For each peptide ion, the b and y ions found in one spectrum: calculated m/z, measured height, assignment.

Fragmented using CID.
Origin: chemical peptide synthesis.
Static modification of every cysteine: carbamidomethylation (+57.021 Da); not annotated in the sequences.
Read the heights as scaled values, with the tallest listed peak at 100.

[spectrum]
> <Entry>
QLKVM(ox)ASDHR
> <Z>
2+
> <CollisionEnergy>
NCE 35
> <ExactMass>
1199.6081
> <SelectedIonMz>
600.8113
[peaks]
Masse 175.119 Int. 10 y1
Masse 242.150 Int. 24 b2
Masse 308.678 Int. 2 b5++
Masse 312.178 Int. 7 y2
Masse 344.197 Int. 3 b6++
Masse 370.245 Int. 29 b3
Masse 416.193 Int. 62 y7++
Masse 427.205 Int. 12 y3
Masse 445.226 Int. 5 b8++
Masse 469.313 Int. 3 b4
Masse 480.240 Int. 4 y8++
Masse 514.237 Int. 60 y4
Masse 536.782 Int. 100 y9++
Masse 585.274 Int. 11 y5
Masse 616.349 Int. 3 b5
Masse 687.386 Int. 5 b6
Masse 732.309 Int. 1 y6
Masse 774.418 Int. 2 b7
Masse 831.378 Int. 25 y7
Masse 889.445 Int. 2 b8
Masse 1026.504 Int. 13 b9
Masse 1072.557 Int. 42 y9

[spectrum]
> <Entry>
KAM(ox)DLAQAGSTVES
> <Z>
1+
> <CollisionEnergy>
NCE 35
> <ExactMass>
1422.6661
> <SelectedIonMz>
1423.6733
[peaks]
Masse 435.209 Int. 1 y4
Masse 462.202 Int. 2 b4
Masse 522.241 Int. 1 y5
Masse 575.286 Int. 6 b5
Masse 579.262 Int. 2 y6
Masse 646.323 Int. 13 b6
Masse 650.299 Int. 3 y7
Masse 774.381 Int. 18 b7
Masse 778.358 Int. 7 y8
Masse 845.419 Int. 28 b8
Masse 849.395 Int. 4 y9
Masse 902.440 Int. 10 b9
Masse 962.479 Int. 18 y10
Masse 989.472 Int. 16 b10
Masse 1077.506 Int. 2 y11
Masse 1090.520 Int. 26 b11
Masse 1189.588 Int. 77 b12
Masse 1224.541 Int. 3 y12
Masse 1295.578 Int. 6 y13
Masse 1318.631 Int. 100 b13

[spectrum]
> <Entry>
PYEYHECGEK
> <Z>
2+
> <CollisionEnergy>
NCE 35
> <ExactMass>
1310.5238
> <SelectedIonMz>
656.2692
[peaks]
Masse 261.123 Int. 29 b2
Masse 276.155 Int. 2 y2
Masse 333.177 Int. 6 y3
Masse 380.158 Int. 2 y6++
Masse 390.166 Int. 36 b3
Masse 410.169 Int. 1 b6++
Masse 461.690 Int. 7 y7++
Masse 490.184 Int. 1 b7++
Masse 493.208 Int. 34 y4
Masse 526.211 Int. 17 y8++
Masse 553.229 Int. 15 b4
Masse 607.743 Int. 62 y9++
Masse 622.250 Int. 44 y5
Masse 690.288 Int. 18 b5
Masse 759.309 Int. 67 y6
Masse 819.331 Int. 24 b6
Masse 922.372 Int. 98 y7
Masse 979.361 Int. 11 b7
Masse 1036.383 Int. 4 b8
Masse 1051.415 Int. 100 y8
Masse 1165.426 Int. 32 b9
Masse 1214.478 Int. 16 y9

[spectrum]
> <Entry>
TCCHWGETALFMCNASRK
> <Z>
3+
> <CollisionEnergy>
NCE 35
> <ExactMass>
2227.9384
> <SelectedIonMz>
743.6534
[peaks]
Masse 262.086 Int. 7 b2
Masse 280.091 Int. 2 b4++
Masse 288.167 Int. 2 y5++
Masse 303.214 Int. 1 y2
Masse 368.182 Int. 5 y6++
Masse 373.131 Int. 2 b5++
Masse 390.246 Int. 6 y3
Masse 401.642 Int. 4 b6++
Masse 422.116 Int. 5 b3
Masse 433.702 Int. 6 y7++
Masse 461.283 Int. 6 y4
Masse 466.163 Int. 4 b7++
Masse 507.236 Int. 17 y8++
Masse 516.687 Int. 4 b8++
Masse 552.205 Int. 15 b9++
Masse 559.175 Int. 10 b4
Masse 563.778 Int. 8 y9++
Masse 575.326 Int. 14 y5
Masse 608.747 Int. 13 b10++
Masse 649.821 Int. 26 y11++
Masse 682.282 Int. 22 b11++
Masse 714.342 Int. 27 y12++
Masse 735.357 Int. 60 y6
Masse 747.802 Int. 4 b12++
Masse 827.817 Int. 11 b13++
Masse 835.893 Int. 70 y14++
Masse 866.397 Int. 43 y7
Masse 884.839 Int. 14 b14++
Masse 904.422 Int. 65 y15++
Masse 920.357 Int. 8 b15++
Masse 931.319 Int. 15 b7
Masse 984.437 Int. 100 y16++
Masse 1013.466 Int. 44 y8
Masse 1032.366 Int. 11 b8
Masse 1041.924 Int. 22 b17++
Masse 1064.453 Int. 6 y17++
Masse 1103.403 Int. 12 b9
Masse 1126.550 Int. 12 y9
Masse 1197.587 Int. 2 y10
Masse 1216.487 Int. 12 b10
Masse 1298.634 Int. 2 y11
Masse 1363.556 Int. 6 b11
Masse 1484.698 Int. 1 y13
Masse 1654.627 Int. 1 b13
Masse 1670.778 Int. 1 y14
Masse 1839.707 Int. 1 b15

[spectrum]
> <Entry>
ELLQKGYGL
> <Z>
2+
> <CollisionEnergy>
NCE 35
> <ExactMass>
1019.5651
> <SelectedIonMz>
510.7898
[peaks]
Masse 189.123 Int. 55 y2
Masse 243.134 Int. 18 b2
Masse 333.184 Int. 6 y6++
Masse 335.200 Int. 1 b6++
Masse 352.187 Int. 11 y3
Masse 356.218 Int. 8 b3
Masse 389.727 Int. 69 y7++
Masse 409.208 Int. 22 y4
Masse 445.243 Int. 11 b8++
Masse 446.269 Int. 8 y8++
Masse 484.277 Int. 10 b4
Masse 537.303 Int. 100 y5
Masse 612.372 Int. 3 b5
Masse 665.362 Int. 76 y6
Masse 669.393 Int. 2 b6
Masse 778.446 Int. 38 y7
Masse 832.456 Int. 16 b7
Masse 889.478 Int. 6 b8
Masse 891.530 Int. 1 y8

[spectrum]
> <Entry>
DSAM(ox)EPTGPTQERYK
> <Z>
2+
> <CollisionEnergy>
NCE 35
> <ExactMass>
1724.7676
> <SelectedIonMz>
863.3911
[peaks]
Masse 274.103 Int. 1 b3
Masse 310.176 Int. 2 y2
Masse 421.139 Int. 4 b4
Masse 461.243 Int. 1 y7++
Masse 466.277 Int. 8 y3
Masse 489.754 Int. 2 y8++
Masse 540.278 Int. 1 y9++
Masse 550.181 Int. 5 b5
Masse 588.804 Int. 27 y10++
Masse 595.320 Int. 7 y4
Masse 647.234 Int. 1 b6
Masse 653.325 Int. 3 y11++
Masse 708.807 Int. 2 b13++
Masse 723.378 Int. 5 y5
Masse 726.843 Int. 6 y12++
Masse 748.282 Int. 2 b7
Masse 762.362 Int. 12 y13++
Masse 790.338 Int. 4 b14++
Masse 805.878 Int. 100 y14++
Masse 824.426 Int. 2 y6
Masse 902.356 Int. 1 b9
Masse 921.479 Int. 15 y7
Masse 978.500 Int. 24 y8
Masse 1003.404 Int. 1 b10
Masse 1079.548 Int. 6 y9
Masse 1131.462 Int. 2 b11
Masse 1176.601 Int. 81 y10
Masse 1260.505 Int. 3 b12
Masse 1305.643 Int. 9 y11
Masse 1416.606 Int. 3 b13
Masse 1452.679 Int. 1 y12
Masse 1523.716 Int. 1 y13
Masse 1579.669 Int. 2 b14
Masse 1610.748 Int. 1 y14

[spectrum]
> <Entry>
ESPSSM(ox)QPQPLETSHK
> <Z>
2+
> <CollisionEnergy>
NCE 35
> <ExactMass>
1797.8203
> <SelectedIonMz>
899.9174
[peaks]
Masse 284.172 Int. 1 y2
Masse 371.204 Int. 3 y3
Masse 401.167 Int. 1 b4
Masse 470.248 Int. 2 y8++
Masse 472.251 Int. 9 y4
Masse 488.199 Int. 1 b5
Masse 601.294 Int. 7 y5
Masse 635.234 Int. 3 b6
Masse 656.322 Int. 2 y11++
Masse 699.838 Int. 9 y12++
Masse 714.378 Int. 3 y6
Masse 743.354 Int. 1 y13++
Masse 763.293 Int. 5 b7
Masse 791.880 Int. 100 y14++
Masse 811.431 Int. 30 y7
Masse 826.865 Int. 5 b15++
Masse 835.396 Int. 24 y15++
Masse 939.489 Int. 1 y8
Masse 988.404 Int. 4 b9
Masse 1036.542 Int. 39 y9
Masse 1164.601 Int. 15 y10
Masse 1198.541 Int. 2 b11
Masse 1311.636 Int. 2 y11
Masse 1327.583 Int. 4 b12
Masse 1398.668 Int. 1 y12
Masse 1428.631 Int. 1 b13
Masse 1515.663 Int. 1 b14
Masse 1652.722 Int. 1 b15

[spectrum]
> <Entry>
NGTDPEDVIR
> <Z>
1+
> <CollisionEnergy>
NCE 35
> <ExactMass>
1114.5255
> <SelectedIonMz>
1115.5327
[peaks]
Masse 387.271 Int. 6 y3
Masse 388.146 Int. 1 b4
Masse 485.199 Int. 1 b5
Masse 502.298 Int. 5 y4
Masse 614.242 Int. 1 b6
Masse 631.341 Int. 1 y5
Masse 728.394 Int. 100 y6
Masse 828.337 Int. 1 b8
Masse 843.421 Int. 1 y7
Masse 941.421 Int. 1 b9
Masse 944.468 Int. 1 y8
Masse 1001.490 Int. 1 y9

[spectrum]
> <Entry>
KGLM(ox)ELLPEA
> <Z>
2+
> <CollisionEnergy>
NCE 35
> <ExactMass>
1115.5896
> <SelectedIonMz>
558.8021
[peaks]
Masse 186.124 Int. 1 b2
Masse 219.098 Int. 1 y2
Masse 288.147 Int. 1 b5++
Masse 299.208 Int. 1 b3
Masse 316.150 Int. 59 y3
Masse 401.231 Int. 1 b7++
Masse 429.234 Int. 6 y4
Masse 446.243 Int. 1 b4
Masse 449.757 Int. 4 b8++
Masse 514.278 Int. 13 b9++
Masse 542.318 Int. 1 y5
Masse 575.286 Int. 1 b5
Masse 671.361 Int. 1 y6
Masse 688.370 Int. 7 b6
Masse 801.454 Int. 100 b7
Masse 818.396 Int. 1 y7
Masse 898.507 Int. 1 b8
Masse 931.480 Int. 1 y8
Masse 988.502 Int. 1 y9
Masse 1027.549 Int. 1 b9